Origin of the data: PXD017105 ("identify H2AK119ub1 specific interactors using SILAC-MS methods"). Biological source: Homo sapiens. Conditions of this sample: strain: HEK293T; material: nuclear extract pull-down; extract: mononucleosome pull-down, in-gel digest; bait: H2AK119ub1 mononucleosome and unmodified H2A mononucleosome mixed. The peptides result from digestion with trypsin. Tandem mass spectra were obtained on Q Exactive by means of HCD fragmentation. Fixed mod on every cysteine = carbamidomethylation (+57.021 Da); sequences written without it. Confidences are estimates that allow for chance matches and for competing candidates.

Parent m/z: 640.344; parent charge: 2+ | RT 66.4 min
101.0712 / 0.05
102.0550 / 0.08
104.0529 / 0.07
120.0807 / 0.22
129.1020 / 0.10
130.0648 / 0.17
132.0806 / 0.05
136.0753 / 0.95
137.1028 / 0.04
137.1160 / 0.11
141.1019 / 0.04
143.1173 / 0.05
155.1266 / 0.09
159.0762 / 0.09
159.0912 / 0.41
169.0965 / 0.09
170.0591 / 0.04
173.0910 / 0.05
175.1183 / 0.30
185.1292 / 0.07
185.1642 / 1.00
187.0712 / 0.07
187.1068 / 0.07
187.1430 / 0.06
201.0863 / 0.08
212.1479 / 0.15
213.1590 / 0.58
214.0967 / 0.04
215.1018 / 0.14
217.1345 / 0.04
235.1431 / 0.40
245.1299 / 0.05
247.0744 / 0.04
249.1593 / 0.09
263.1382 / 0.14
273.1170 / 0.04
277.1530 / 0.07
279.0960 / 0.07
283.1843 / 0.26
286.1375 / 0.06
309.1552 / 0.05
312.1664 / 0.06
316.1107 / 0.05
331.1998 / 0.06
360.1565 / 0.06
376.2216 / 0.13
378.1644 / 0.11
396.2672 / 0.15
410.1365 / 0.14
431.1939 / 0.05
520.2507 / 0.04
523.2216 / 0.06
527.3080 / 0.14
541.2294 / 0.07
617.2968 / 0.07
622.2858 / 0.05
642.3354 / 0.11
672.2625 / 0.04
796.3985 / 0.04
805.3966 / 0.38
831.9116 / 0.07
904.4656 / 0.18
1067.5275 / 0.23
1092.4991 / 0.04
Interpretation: VLYVYDMLAGK[Label:13C(6)15N(2)] - confident, 99%
Molecular formula: C54[13C]6H94N10[15N]2O16S
Backbone bonds with an ion: 9 of 10
Protein's organism: Homo sapiens
Annotated peaks: imm M = 104.0529, imm Y = 136.0753, y1-H2O+ = 137.1160, y1+ = 155.1266, int(LA) = 185.1292, a2+ = 185.1642, y2+ = 212.1479, b2+ = 213.1590, int(ML-CO) = 217.1345, int(YV-CO) = 235.1431, int(ML) = 245.1299, int(DM) = 247.0744, int(LY-CO) = 249.1593, int(YV) = 263.1382, int(LY) = 277.1530, int(YD) = 279.0960, y3+ = 283.1843, int(DML) = 360.1565, b3+ = 376.2216, int(VYD) = 378.1644, y4+ = 396.2672, int(YDM) = 410.1365, int(DMLA) = 431.1939, int(YDML) = 523.2216, y5+ = 527.3080, int(YVYD) = 541.2294, y6+ = 642.3354, y7+ = 805.3966, y8+ = 904.4656, y9+ = 1067.5275